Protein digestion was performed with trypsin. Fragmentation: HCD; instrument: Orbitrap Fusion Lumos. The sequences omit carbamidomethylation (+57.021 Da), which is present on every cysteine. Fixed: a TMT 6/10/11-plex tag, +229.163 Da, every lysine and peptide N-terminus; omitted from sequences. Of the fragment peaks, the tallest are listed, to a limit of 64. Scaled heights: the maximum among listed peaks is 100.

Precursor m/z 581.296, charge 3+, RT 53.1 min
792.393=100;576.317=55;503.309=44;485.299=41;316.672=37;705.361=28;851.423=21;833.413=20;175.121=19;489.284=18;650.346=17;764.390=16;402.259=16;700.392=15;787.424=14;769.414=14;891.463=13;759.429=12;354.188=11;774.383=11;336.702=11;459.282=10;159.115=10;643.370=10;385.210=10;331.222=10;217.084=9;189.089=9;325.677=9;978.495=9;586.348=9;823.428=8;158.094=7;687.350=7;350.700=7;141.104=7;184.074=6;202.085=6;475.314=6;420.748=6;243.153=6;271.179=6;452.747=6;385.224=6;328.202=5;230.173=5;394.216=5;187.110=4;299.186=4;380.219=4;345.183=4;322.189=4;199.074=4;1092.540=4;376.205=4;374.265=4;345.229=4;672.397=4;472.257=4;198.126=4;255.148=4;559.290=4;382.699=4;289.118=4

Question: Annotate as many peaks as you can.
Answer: 158.094 (y(1)-NH3) | 159.115 (internal SV-CO) | 175.121 (y(1)) | 184.074 (internal GGS-H2O) | 187.110 (internal SV) | 189.089 (internal SE-CO) | 199.074 (internal SE-H2O) | 202.085 (internal GGS) | 217.084 (internal SE) | 230.173 (intact tag) | 271.179 (y(2)-NH3) | 289.118 (internal SSGG) | 328.202 (y(3)-NH3) | 331.222 (b(1)) | 345.229 (y(3)) | 374.265 (a(2)) | 385.224 (y(4)-NH3) | 402.259 (b(2)) | 472.257 (y(5)-NH3) | 475.314 (a(3)) | 485.299 (b(3)-H2O) | 489.284 (y(5)) | 503.309 (b(3)) | 559.290 (y(6)-NH3) | 576.317 (y(6)) | 586.348 (b(4)-CH4SO) | 643.370 (b(5)-CH4SO) | 650.346 (b(4)) | 687.350 (y(7)-H2O) | 700.392 (b(6)-CH4SO) | 705.361 (y(7)) | 764.390 (b(6)) | 774.383 (y(8)-H2O) | 787.424 (b(7)-CH4SO) | 792.393 (y(8)) | 823.428 (a(7)) | 833.413 (b(7)-H2O) | 851.423 (b(7)) | 891.463 (y(9)) | 978.495 (y(10)) | 1092.540 (y(12))

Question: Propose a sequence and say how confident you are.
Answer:
1. TATM[Oxidation]GGSVSESSGGLR [confident]

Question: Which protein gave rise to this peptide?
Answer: FAD linked oxidase domain protein (Dhaf_4518, B8FWM1), residues 139 to 154.